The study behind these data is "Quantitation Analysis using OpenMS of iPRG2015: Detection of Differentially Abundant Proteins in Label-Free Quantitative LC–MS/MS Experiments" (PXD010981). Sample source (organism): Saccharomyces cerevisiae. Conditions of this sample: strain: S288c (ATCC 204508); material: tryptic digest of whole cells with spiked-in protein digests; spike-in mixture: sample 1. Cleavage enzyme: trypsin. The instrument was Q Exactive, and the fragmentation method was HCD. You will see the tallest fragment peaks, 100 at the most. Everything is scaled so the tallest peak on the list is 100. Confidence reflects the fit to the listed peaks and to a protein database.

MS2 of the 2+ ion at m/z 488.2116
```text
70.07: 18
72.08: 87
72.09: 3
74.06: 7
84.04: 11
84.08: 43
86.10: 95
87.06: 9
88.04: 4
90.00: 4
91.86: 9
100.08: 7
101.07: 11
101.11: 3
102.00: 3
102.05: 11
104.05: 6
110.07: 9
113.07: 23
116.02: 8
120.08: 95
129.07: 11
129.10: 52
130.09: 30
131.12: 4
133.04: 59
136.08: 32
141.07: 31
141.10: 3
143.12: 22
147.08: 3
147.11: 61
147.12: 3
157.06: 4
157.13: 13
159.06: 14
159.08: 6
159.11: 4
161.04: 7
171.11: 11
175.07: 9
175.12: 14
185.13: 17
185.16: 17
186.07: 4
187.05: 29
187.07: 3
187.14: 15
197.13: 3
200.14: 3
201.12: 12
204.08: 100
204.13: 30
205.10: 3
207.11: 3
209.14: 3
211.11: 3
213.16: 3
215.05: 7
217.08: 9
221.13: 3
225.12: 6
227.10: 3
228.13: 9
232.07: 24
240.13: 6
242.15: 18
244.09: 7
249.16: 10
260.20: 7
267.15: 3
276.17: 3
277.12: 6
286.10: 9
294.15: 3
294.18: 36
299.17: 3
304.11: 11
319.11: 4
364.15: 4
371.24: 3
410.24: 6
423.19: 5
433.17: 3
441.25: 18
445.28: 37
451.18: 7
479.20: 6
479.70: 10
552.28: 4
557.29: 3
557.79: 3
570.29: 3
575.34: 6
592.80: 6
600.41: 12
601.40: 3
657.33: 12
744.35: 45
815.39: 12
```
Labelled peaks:
147.11  y1
294.18  y2
441.25  y3
570.29  y4
744.35  y6
815.39  y7
232.07  b2
319.11  b3
129.10  y1-H2O
130.09  y1-NH3
276.17  y2-H2O
552.28  y4-H2O
133.04  a1
204.08  a2
479.20  p-H2O++
479.70  p-NH3++
286.10  int(SSE-H2O)
304.11  int(SSE)
364.15  int(SEF)
451.18  int(SSEF)
84.04  immonium E-H2O
84.08  immonium K-NH3
101.11  immonium K
102.05  immonium E
120.08  immonium F
ID: C[Carbamidomethyl]ASSEFFK - 90%
Modified residues: carbamidomethylation on C1
Molecular formula: C43H62N10O14S
Theoretical neutral mass: 974.4168 Da
Precursor error: -8.3 ppm
Explained intensity: 44%
Cleavages seen: 7 of 7
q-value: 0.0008
Observed mass: 974.409 Da
Order not fixed by the main ion series: none